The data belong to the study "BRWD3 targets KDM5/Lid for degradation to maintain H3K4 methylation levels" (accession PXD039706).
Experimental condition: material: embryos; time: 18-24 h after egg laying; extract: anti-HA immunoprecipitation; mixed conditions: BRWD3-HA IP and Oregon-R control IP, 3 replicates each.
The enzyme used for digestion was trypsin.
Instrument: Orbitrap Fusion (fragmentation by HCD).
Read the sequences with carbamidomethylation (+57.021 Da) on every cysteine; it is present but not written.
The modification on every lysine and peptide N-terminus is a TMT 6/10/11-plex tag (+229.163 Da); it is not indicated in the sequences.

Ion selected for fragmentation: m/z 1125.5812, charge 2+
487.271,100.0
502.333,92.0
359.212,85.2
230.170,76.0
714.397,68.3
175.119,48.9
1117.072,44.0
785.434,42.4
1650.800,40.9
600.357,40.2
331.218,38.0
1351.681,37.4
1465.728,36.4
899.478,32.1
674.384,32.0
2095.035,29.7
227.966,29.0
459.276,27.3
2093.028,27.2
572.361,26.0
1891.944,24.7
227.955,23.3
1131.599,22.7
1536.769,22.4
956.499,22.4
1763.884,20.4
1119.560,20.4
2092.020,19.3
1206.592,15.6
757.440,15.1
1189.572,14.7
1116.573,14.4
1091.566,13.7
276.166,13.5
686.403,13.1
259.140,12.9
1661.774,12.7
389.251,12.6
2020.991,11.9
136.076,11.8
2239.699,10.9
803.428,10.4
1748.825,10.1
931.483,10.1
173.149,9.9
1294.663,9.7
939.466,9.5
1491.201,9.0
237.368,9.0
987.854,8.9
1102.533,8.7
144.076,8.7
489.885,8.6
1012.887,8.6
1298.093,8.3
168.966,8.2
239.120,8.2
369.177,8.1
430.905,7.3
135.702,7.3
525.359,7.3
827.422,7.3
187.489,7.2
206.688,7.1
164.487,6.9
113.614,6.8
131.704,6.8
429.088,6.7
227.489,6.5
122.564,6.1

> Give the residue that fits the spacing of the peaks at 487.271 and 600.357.
That is a gap of 113.086, so it matches leucine or isoleucine (L/I) (residue mass 113.084).

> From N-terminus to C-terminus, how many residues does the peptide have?
Length: 18 residues.

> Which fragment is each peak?
* 175.119 = y1 +R
* 276.166 = y2 +T
* 389.251 = y3 +I
* 502.333 = y4 +I
* 674.384 = y6 +GD
* 803.428 = y7 +E
* 931.483 = y8 +Q
* 1131.599 = y10 +SL
* 1294.663 = y11 +Y
* 1351.681 = y12 +G
* 1465.728 = y13 +N
* 1536.769 = y14 +A
* 1650.800 = y15 +N
* 1763.884 = y16 +L
* 1891.944 = y17 +Q
* 359.212 = b1 +E
* 487.271 = b2 +Q
* 600.357 = b3 +L
* 714.397 = b4 +N
* 785.434 = b5 +A
* 899.478 = b6 +N
* 956.499 = b7 +G
* 1119.560 = b8 +Y
* 1206.592 = b9 +S
* 1748.825 = b14
* 259.140 = y2-NH3
* 939.466 = b7-NH3
* 1102.533 = b8-NH3
* 1189.572 = b9-NH3
* 331.218 = a1
* 459.276 = a2
* 572.361 = a3
* 686.403 = a4
* 757.440 = a5
* 1091.566 = a8
* 1116.573 = prec-H2O^2+
* 1117.072 = prec-NH3^2+
* 136.076 = Y immonium
* 230.170 = intact tag

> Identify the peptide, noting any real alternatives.
EQLNANGYSLQEGDIITR
Est. probability: 0.99

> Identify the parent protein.
Polychaetoid, isoform O (pyd, A0A0B4K6Y7), residues 429 to 446; it is shared, with other genes numbering 1.

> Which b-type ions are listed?
b1, b2, b3, b4, b5, b6, b7, b8, b9 and b14.